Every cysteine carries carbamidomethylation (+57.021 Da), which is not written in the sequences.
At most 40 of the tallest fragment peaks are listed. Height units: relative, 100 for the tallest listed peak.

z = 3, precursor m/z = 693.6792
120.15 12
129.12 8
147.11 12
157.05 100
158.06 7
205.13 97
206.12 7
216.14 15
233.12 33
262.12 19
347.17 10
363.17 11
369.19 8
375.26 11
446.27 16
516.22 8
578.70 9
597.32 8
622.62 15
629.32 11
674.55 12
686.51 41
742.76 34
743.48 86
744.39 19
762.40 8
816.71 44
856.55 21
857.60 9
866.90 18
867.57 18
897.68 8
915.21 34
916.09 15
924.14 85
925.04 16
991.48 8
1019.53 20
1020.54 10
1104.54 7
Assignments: 147.11 [y1 +K], 262.12 [y2 +D], 375.26 [y3 +L], 446.27 [y4 +A], 743.48 [y7 +PAE], 856.55 [y8 +L], 1019.53 [y9 +Y], 622.62 [y11(2+) +SH], 686.51 [y13(2+) +GA], 742.76 [y14(2+) +L], 816.71 [y15(2+) +F], 866.90 [y16(2+) +T], 924.14 [y17(2+) +N], 233.12 [b2 +TM], 347.17 [b3 +N], 129.12 [y1-18], 629.32 [y6-17], 915.21 [y17-18(2+)], 205.13 [a2], 578.70 [y10(2+) or y16(3+)], 120.15 [Imm-F], 744.39 [y7 iso1], 857.60 [y8 iso1], 1020.54 [y9 iso1]
Possible sequences:
* TMNTFLGASHYLPAEALDK: 99%
Monoisotopic mass: 2078.0143 Da
Mass error: +0.7 ppm
Share of listed intensity explained: 72%
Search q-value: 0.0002

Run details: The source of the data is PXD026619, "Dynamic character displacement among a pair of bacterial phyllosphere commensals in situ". Organisms in this study: Rhizobium sp. Leaf68 and Sphingomonas sp. Leaf257. Protein digestion was performed with trypsin. How were the spectra acquired? On Orbitrap Fusion, using HCD. Fragments were measured at unit resolution, so match them within 0.5 m/z.